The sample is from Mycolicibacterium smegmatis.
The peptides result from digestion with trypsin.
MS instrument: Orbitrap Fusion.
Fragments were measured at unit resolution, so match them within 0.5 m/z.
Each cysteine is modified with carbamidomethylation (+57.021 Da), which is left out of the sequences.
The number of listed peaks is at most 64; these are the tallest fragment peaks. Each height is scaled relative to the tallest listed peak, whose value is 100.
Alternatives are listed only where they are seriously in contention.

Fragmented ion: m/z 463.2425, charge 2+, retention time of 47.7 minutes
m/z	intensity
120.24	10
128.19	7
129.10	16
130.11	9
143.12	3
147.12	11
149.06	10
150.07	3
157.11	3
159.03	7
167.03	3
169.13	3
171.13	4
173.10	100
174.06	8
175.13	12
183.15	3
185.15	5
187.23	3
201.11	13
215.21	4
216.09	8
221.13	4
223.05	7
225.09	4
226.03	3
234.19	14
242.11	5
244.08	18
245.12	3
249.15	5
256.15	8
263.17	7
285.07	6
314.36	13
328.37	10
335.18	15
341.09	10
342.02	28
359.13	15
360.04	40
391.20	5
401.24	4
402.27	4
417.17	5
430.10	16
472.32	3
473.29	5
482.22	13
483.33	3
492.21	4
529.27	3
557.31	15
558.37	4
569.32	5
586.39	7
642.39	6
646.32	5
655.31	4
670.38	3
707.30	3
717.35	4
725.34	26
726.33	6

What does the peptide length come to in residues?
8 amino acid residues.

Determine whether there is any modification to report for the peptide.
No.

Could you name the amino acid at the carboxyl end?
Lysine, i.e. K.

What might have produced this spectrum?
1. TVGWFTSK | 99%

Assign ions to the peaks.
129.10 (y1-H2O); 147.12 (y1); 159.03 (Imm-W); 173.10 (a2); 183.15 (b2-H2O); 201.11 (b2); 216.09 (y2-H2O); 234.19 (y2); 335.18 (y3); 482.22 (y4); 483.33 (y4+i); 707.30 (y6-H2O); 725.34 (y6); 726.33 (y6+i)

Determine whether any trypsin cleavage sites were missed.
Missed cleavages: none.

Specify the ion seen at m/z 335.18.
m/z 335.18 = y3; the last 3 residues (TSK), charge 1+.